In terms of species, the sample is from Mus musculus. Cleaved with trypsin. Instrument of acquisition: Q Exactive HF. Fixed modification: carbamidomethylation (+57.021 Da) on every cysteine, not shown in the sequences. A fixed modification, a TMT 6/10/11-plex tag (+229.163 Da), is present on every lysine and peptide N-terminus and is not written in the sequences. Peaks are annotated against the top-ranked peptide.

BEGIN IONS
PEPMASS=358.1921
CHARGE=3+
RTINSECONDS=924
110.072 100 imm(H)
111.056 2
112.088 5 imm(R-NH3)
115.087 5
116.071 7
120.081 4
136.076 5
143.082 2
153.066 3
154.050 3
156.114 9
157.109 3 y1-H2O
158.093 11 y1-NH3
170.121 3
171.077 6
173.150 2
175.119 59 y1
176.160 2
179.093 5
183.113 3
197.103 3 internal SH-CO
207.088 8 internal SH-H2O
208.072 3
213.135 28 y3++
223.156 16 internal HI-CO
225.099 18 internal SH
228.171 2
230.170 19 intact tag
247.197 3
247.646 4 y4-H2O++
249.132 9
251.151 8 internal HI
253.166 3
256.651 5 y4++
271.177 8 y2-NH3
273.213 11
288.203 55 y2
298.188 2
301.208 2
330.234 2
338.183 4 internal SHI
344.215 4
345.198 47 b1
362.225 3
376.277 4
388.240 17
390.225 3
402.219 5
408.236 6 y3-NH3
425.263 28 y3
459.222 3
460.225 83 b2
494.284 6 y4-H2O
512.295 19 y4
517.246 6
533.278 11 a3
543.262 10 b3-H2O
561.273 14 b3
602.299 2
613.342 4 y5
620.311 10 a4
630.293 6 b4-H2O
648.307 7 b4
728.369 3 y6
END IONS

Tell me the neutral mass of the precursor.
Using (m/z − 1.00728) × 3, the mass is 1071.554 Da.

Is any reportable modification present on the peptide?
No, none.

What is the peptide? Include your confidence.
DDTSHIR (confident)

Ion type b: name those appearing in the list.
b1, b2, b3 and b4.

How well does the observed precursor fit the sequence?
+3.1 ppm, based on a calculated m/z of 358.1910.

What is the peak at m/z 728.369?
m/z 728.369 is assigned as y6, that is, the last 6 residues (DTSHIR), charge 1+.

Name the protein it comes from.
Ubiquitin carboxyl-terminal hydrolase 15 (Usp15, Q8R5H1), residues 729 to 735.